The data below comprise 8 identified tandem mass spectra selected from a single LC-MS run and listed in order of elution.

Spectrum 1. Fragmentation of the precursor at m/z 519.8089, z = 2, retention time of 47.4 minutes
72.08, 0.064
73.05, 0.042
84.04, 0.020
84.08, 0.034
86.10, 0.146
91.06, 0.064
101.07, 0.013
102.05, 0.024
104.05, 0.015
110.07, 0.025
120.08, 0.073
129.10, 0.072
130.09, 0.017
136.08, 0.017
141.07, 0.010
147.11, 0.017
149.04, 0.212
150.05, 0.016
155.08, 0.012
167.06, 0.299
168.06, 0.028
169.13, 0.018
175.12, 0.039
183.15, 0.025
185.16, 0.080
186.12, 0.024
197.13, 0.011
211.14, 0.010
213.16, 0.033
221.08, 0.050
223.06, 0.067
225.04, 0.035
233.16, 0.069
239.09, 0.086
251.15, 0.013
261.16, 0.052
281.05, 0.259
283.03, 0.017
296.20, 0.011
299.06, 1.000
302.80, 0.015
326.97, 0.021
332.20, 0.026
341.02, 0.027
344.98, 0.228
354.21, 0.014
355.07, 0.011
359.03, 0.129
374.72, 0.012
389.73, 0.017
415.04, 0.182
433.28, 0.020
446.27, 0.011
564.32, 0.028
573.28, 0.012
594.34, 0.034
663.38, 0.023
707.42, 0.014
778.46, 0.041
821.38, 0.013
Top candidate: FLALGSKFR
Match probability: 0.90
Runners-up: none in contention
Calculated monoisotopic mass: 1037.6022 Da; Mass error: +1.0 ppm; Intensity explained: 14%; Bond coverage: 5 of 8; From protein: Protein 4.1 (Epb41, P48193)
Marked peaks:
| m/z | ion |
|---|---|
| 175.12 | y1 +R |
| 594.34 | y5 |
| 707.42 | y6 +L |
| 354.21 | y6 2+ |
| 778.46 | y7 +A |
| 389.73 | y7 2+ |
| 446.27 | y8 2+ +L |
| 261.16 | b2 +FL |
| 332.20 | b3 +A |
| 233.16 | a2 |
| 84.08 | K-NH3 immonium |
| 86.10 | L/I immonium |
| 120.08 | F immonium |

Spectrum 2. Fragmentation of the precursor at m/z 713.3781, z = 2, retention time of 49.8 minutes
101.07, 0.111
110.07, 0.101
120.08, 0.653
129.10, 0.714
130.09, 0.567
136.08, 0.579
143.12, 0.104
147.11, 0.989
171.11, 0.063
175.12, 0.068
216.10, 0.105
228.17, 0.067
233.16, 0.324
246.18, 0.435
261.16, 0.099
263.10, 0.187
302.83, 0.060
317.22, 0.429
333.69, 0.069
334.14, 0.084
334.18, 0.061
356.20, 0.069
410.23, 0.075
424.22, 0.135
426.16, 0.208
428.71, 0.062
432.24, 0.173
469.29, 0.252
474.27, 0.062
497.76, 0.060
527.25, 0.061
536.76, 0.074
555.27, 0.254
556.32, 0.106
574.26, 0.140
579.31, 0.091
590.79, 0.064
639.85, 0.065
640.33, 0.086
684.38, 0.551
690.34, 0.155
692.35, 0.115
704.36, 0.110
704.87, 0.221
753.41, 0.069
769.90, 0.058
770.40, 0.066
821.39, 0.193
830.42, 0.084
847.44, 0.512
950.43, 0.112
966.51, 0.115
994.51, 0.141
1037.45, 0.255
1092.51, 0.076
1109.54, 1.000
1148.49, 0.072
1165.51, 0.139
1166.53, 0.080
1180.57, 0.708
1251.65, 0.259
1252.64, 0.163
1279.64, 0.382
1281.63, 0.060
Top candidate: RAQLSQYFDAVK
Match probability: 0.99
Runners-up: none in contention
Calculated monoisotopic mass: 1424.7412 Da; Mass error: +0.3 ppm; Intensity explained: 80%; Bond coverage: 9 of 11; From protein: WW domain-binding protein 11 (Wbp11, Q923D5)
Marked peaks:
| m/z | ion |
|---|---|
| 147.11 | y1 +K |
| 246.18 | y2 +V |
| 317.22 | y3 +A |
| 432.24 | y4 +D |
| 579.31 | y5 +F |
| 356.20 | b3 +RAQ |
| 469.29 | b4 +L |
| 556.32 | b5 +S |
| 684.38 | b6 +Q |
| 847.44 | b7 +Y |
| 424.22 | b7 2+ |
| 994.51 | b8 +F |
| 497.76 | b8 2+ |
| 1109.54 | b9 +D |
| 555.27 | b9 2+ |
| 1180.57 | b10 +A |
| 590.79 | b10 2+ |
| 1279.64 | b11 +V |
| 640.33 | b11 2+ |
| 129.10 | y1-H2O |
| 130.09 | y1-NH3 |
| 228.17 | y2-H2O |
| 333.69 | b6-H2O 2+ |
| 334.18 | b6-NH3 2+ |
| 830.42 | b7-NH3 |
| 1092.51 | b9-NH3 |
| 966.51 | a8 |
| 1251.65 | a11 |
| 704.36 | precursor-H2O 2+ |
| 704.87 | precursor-NH3 2+ |
| 143.12 | int. AV-CO |
| 171.11 | int. AV |
| 216.10 | int. SQ |
| 263.10 | int. FD |
| 334.14 | int. FDA |
| 426.16 | int. YFD |
| 101.07 | Q immonium |
| 120.08 | F immonium |
| 136.08 | Y immonium |

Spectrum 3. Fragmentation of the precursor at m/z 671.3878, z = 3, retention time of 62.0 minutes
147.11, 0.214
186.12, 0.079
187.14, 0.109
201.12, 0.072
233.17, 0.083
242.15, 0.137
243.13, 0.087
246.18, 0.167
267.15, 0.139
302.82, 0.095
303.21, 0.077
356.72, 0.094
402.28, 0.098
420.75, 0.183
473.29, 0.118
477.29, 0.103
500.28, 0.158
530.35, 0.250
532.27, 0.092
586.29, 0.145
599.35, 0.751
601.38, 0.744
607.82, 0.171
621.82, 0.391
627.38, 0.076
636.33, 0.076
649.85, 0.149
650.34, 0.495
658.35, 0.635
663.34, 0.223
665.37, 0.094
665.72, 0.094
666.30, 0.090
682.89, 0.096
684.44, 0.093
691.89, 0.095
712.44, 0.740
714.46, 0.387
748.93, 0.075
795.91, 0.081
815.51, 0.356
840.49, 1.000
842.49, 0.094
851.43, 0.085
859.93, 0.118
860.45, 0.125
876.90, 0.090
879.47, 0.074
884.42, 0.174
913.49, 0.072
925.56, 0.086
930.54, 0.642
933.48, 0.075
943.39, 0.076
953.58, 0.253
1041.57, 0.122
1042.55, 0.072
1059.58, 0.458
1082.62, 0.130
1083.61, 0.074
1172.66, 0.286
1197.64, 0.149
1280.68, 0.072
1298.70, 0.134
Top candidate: LRTEVIQLEDTLAQVRK
Match probability: 0.99
Runners-up: none in contention
Calculated monoisotopic mass: 2011.1426 Da; Mass error: -0.5 ppm; Intensity explained: 61%; Bond coverage: 13 of 16
Marked peaks:
| m/z | ion |
|---|---|
| 147.11 | y1 +K |
| 303.21 | y2 +R |
| 402.28 | y3 +V |
| 601.38 | y5 +AQ |
| 714.46 | y6 +L |
| 815.51 | y7 +T |
| 930.54 | y8 +D |
| 1059.58 | y9 +E |
| 1172.66 | y10 +L |
| 186.12 | b3 2+ +LRT |
| 500.28 | b4 +E |
| 599.35 | b5 +V |
| 712.44 | b6 +I |
| 356.72 | b6 2+ |
| 840.49 | b7 +Q |
| 420.75 | b7 2+ |
| 953.58 | b8 +L |
| 477.29 | b8 2+ |
| 1082.62 | b9 +E |
| 1197.64 | b10 +D |
| 1298.70 | b11 +T |
| 649.85 | b11 2+ |
| 1041.57 | y9-H2O |
| 1042.55 | y9-NH3 |
| 1280.68 | b11-H2O |
| 684.44 | a6 |
| 665.72 | precursor-NH3 3+ |
| 242.15 | int. IQ |
| 243.13 | int. LE |

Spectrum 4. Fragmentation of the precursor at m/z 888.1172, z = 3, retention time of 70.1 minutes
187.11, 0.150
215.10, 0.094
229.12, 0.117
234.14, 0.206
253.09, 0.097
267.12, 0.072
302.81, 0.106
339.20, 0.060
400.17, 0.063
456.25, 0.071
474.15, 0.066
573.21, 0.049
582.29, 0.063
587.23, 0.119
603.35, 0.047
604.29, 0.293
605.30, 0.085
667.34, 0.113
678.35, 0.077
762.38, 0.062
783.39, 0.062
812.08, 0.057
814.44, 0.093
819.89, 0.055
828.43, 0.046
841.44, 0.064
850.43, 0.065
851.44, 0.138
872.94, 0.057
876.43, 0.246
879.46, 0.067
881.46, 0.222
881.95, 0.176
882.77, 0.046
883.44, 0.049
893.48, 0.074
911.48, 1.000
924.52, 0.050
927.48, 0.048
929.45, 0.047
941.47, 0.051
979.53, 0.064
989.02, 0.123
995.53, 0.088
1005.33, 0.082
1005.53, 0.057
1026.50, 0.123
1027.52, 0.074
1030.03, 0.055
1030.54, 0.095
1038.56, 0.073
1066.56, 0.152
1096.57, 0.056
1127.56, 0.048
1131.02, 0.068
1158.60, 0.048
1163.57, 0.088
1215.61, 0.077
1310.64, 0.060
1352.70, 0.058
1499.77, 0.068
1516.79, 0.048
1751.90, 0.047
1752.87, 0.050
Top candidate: IDENDVSKPLQIFHDPPLPASDSK
Match probability: 0.90
Runners-up: none in contention
Calculated monoisotopic mass: 2661.3286 Da; Mass error: +0.4 ppm; Intensity explained: 60%; Bond coverage: 11 of 23; From protein: Mediator of RNA polymerase II transcription subunit 14 (Med14, A2ABV5)
Marked peaks:
| m/z | ion |
|---|---|
| 234.14 | y2 +SK |
| 604.29 | y6 |
| 814.44 | y8 +PL |
| 911.48 | y9 +P |
| 456.25 | y9 2+ |
| 1026.50 | y10 +D |
| 1163.57 | y11 +H |
| 582.29 | y11 2+ |
| 1310.64 | y12 +F |
| 881.46 | y16 2+ |
| 989.02 | y18 2+ +SK |
| 1038.56 | y19 2+ +V |
| 812.08 | y22 3+ +END |
| 229.12 | b2 +ID |
| 587.23 | b5 +END |
| 1352.70 | b12 |
| 1499.77 | b13 +F |
| 876.43 | b15 2+ +HD |
| 1030.03 | b18 2+ +PPL |
| 893.48 | y9-H2O |
| 872.94 | y16-NH3 2+ |
| 187.11 | int. VS |
| 215.10 | int. DV |
| 253.09 | int. HD |
| 339.20 | int. PLQ |
| 474.15 | int. DEND |
| 1030.54 | b18 2+ 13C |

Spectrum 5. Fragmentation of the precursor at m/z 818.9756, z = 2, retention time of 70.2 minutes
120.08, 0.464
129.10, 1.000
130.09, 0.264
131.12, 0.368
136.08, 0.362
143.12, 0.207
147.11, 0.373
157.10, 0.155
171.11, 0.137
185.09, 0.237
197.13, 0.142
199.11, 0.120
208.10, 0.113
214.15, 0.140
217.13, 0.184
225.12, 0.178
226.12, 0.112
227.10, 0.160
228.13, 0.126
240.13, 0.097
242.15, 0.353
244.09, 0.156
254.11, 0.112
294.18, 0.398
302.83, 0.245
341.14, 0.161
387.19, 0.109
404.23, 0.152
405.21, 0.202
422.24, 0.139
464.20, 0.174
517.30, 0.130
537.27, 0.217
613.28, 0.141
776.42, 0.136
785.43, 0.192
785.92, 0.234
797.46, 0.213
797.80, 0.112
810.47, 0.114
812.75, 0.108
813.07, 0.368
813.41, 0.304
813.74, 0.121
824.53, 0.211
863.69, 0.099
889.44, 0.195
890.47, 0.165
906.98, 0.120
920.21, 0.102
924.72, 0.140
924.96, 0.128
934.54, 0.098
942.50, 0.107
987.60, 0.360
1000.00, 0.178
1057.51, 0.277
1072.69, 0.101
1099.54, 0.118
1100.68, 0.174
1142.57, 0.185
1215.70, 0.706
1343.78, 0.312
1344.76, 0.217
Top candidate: LIRLQSLYIDQFK
Match probability: 0.99
Runners-up: none in contention
Calculated monoisotopic mass: 1635.9348 Da; Mass error: +1.1 ppm; Intensity explained: 43%; Bond coverage: 6 of 12; From protein: KAT8 regulatory NSL complex subunit 2 (Kansl2, Q8BQR4)
Marked peaks:
| m/z | ion |
|---|---|
| 147.11 | y1 +K |
| 294.18 | y2 +F |
| 422.24 | y3 +Q |
| 537.27 | y4 +D |
| 813.41 | y6 +YI |
| 824.53 | b7 |
| 987.60 | b8 +Y |
| 1100.68 | b9 +I |
| 1215.70 | b10 +D |
| 1343.78 | b11 +Q |
| 129.10 | y1-H2O |
| 130.09 | y1-NH3 |
| 404.23 | y3-H2O |
| 405.21 | y3-NH3 |
| 1072.69 | a9 |
| 810.47 | precursor-NH3 2+ |
| 120.08 | F immonium |
| 136.08 | Y immonium |

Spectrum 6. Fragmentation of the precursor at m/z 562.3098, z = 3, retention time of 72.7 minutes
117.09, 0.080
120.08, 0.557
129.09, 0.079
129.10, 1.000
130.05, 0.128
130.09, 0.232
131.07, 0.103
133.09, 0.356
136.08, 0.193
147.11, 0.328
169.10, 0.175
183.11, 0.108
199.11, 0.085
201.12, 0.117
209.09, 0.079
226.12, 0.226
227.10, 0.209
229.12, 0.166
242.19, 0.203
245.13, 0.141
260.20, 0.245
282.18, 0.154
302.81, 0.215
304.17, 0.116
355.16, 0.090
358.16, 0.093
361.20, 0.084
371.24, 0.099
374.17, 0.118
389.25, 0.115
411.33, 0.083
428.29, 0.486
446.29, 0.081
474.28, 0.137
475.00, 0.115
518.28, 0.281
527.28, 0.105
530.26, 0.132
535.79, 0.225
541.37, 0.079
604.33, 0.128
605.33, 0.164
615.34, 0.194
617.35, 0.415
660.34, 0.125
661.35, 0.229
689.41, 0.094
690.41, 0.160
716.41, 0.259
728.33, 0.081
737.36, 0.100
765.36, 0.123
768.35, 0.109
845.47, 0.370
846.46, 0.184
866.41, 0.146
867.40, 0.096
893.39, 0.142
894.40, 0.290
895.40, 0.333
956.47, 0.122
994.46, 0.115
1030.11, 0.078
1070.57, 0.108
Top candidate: LKFPEPQEVVEELK
Match probability: 0.99
Runners-up: none in contention
Calculated monoisotopic mass: 1683.9083 Da; Mass error: -0.5 ppm; Intensity explained: 43%; Bond coverage: 9 of 13; From protein: Selenoprotein H (Selenoh, Q3UQA7)
Marked peaks:
| m/z | ion |
|---|---|
| 147.11 | y1 +K |
| 260.20 | y2 +L |
| 389.25 | y3 +E |
| 518.28 | y4 +E |
| 617.35 | y5 +V |
| 716.41 | y6 +V |
| 845.47 | y7 +E |
| 1070.57 | y9 +PQ |
| 535.79 | y9 2+ |
| 242.19 | b2 +LK |
| 615.34 | b5 +FPE |
| 129.10 | y1-H2O |
| 130.09 | y1-NH3 |
| 371.24 | y3-H2O |
| 527.28 | y9-NH3 2+ |
| 355.16 | int. EPQ |
| 358.16 | int. VEE |
| 374.17 | int. FPE |
| 120.08 | F immonium |

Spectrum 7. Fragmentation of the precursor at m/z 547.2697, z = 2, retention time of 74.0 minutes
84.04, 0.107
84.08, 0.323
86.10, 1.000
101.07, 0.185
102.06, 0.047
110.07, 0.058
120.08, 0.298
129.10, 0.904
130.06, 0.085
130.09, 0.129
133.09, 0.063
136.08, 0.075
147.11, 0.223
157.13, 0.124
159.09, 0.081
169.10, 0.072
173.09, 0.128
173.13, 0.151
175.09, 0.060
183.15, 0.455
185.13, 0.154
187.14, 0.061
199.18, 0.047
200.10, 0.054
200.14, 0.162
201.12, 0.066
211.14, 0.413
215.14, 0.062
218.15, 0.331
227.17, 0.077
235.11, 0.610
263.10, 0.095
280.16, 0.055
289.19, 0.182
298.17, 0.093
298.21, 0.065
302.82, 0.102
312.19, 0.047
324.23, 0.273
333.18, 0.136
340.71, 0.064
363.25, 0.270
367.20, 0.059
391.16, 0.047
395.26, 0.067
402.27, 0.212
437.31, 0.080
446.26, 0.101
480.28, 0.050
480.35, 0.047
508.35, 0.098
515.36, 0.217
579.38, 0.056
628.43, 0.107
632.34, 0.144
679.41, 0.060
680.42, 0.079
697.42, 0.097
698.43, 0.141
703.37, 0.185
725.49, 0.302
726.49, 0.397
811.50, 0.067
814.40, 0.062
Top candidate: DFQAWLDAK
Match probability: 0.99
Runners-up: none in contention
Calculated monoisotopic mass: 1092.5240 Da; Mass error: +0.8 ppm; Intensity explained: 49%; Bond coverage: 7 of 8; From protein: Dystonin (Dst, Q91ZU6)
Marked peaks:
| m/z | ion |
|---|---|
| 147.11 | y1 +K |
| 218.15 | y2 +A |
| 333.18 | y3 +D |
| 446.26 | y4 +L |
| 632.34 | y5 +W |
| 703.37 | y6 +A |
| 263.10 | b2 +DF |
| 391.16 | b3 +Q |
| 129.10 | y1-H2O |
| 130.09 | y1-NH3 |
| 200.14 | y2-H2O |
| 201.12 | y2-NH3 |
| 814.40 | y7-NH3 |
| 235.11 | a2 |
| 84.04 | Q-NH3 immonium |
| 84.08 | K-NH3 immonium |
| 86.10 | L/I immonium |
| 101.07 | Q immonium |
| 120.08 | F immonium |
| 159.09 | W immonium |
Likely interfering peptide: LAKPLSSLTPLILAAK (3+, m/z 546.02): b2 185.13, y3 289.19, y4 402.27, y5 515.36, y6 628.43, b7 697.42, y7 725.49

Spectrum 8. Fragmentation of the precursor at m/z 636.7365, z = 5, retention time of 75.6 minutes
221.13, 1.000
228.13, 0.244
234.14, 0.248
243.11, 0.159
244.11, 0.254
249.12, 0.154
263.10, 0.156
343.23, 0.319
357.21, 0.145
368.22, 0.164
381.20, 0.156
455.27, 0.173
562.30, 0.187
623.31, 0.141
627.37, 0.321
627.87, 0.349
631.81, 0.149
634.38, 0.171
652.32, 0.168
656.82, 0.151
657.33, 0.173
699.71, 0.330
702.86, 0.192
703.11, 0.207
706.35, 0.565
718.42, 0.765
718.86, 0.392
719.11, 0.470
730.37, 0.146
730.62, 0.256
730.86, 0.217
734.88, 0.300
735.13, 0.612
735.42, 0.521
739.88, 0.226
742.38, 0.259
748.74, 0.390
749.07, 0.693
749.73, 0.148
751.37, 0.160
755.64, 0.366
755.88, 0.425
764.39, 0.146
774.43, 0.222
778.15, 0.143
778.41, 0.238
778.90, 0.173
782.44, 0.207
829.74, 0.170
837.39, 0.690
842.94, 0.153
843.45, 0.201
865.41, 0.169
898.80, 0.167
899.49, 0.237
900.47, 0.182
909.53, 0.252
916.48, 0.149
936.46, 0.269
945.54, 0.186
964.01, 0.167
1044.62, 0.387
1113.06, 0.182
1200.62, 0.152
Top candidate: ASYRLDMVFGIELKEVQPHGQTYALVSK
Match probability: 0.90
Runners-up: none in contention
Calculated monoisotopic mass: 3178.6485 Da; Mass error: -0.8 ppm; Intensity explained: 28%; Bond coverage: 10 of 27; From protein: MCG1035416 (mCG_1035416, A0ABJ3HKR0)
Marked peaks:
| m/z | ion |
|---|---|
| 234.14 | y2 +SK |
| 1200.62 | y11 |
| 778.90 | y14 2+ +EVQ |
| 842.94 | y15 2+ +K |
| 562.30 | y15 3+ |
| 899.49 | y16 2+ +L |
| 964.01 | y17 2+ +E |
| 699.71 | y19 3+ +GI |
| 748.74 | y20 3+ +F |
| 706.35 | b6 |
| 837.39 | b7 +M |
| 936.46 | b8 +V |
| 739.88 | b13-NH3 2+ |
| 357.21 | int. KEV |
| 749.07 | y20 3+ 13C |
| 843.45 | y15 2+ 13C |

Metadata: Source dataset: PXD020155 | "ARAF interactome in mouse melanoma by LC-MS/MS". Taxonomy: Mus musculus. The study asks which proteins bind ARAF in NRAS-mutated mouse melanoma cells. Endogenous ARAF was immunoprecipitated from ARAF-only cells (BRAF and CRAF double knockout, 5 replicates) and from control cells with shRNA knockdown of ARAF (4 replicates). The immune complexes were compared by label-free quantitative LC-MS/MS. Sample conditions: strain: NRAS-mutated mouse melanoma cells; material: cultured melanoma cells; medium: HAM F-12 with 10% fetal bovine serum; extract: anti-ARAF immunoprecipitation, on-bead tryptic digest. The protease used was trypsin. Run on Q Exactive HF-X, fragmented with HCD.